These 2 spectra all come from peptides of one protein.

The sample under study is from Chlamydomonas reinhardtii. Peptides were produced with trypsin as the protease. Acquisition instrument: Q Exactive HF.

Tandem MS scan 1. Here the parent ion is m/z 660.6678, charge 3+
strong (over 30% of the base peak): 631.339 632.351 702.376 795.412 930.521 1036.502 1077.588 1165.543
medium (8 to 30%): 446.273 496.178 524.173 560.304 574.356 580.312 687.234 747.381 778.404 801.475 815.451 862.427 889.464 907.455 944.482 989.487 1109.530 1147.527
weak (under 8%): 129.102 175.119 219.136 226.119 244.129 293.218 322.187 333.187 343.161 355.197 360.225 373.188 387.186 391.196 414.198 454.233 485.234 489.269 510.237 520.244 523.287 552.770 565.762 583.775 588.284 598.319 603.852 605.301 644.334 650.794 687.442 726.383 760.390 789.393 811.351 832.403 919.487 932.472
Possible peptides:
- KPEPAGPTEEEIAAAEAAAK: 99%
Fragment ions:
y(4)+: 360.225
y(5)+: 489.269
y(6)+: 560.304
y(7)+: 631.339
y(8)+: 702.376
y(9)+: 815.451
b(3)+: 355.197
b(5)+: 523.287
b(6)+: 580.312
b(8)+: 778.404
b(9)+: 907.455
b(9)++: 454.233
b(10)+: 1036.502
b(11)+: 1165.543
y(1)-H2O+: 129.102
b(8)-H2O+: 760.390
b(10)-NH3++: 510.237
b(11)-H2O+: 1147.527
internal PAG: 226.119
internal AAAE: 343.161
Another precursor seems to contribute: DKFENIGASLVK/2 at m/z 660.86, with b(2)+ 244.129, b(3)+ 391.196, b(4)+ 520.244, y(6)+ 574.356, y(7)+ 687.442, y(9)+ 930.521, y(10)+ 1077.588

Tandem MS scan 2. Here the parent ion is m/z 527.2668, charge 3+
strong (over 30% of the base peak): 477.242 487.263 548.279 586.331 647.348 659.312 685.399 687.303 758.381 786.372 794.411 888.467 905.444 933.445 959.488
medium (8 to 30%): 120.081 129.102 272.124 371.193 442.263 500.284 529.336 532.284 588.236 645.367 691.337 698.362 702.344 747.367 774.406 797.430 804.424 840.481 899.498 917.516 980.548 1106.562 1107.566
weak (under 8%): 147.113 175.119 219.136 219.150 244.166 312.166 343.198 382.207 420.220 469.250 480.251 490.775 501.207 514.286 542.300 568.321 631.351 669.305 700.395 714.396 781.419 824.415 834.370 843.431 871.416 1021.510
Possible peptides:
- GGRDDSVVFVAGSTGR: 99%
Fragment ions:
y(1)+: 175.119
y(4)+: 420.220
y(5)+: 477.242
y(6)+: 548.279
y(7)+: 647.348
y(8)+: 794.411
b(5)+: 501.207
b(6)+: 588.236
b(7)+: 687.303
b(8)+: 786.372
b(9)+: 933.445
a(7)+: 659.312
a(8)+: 758.381
a(9)+: 905.444
immonium F: 120.081

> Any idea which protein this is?
NAD(P)-binding domain-containing protein (CHLRE_06g269050v5, A0A2K3DN68).

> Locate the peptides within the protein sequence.
GGRDDSVVFVAGSTGR (90-105), KPEPAGPTEEEIAAAEAAAK (491-510).

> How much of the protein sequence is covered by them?
36 of 898 residues (4%).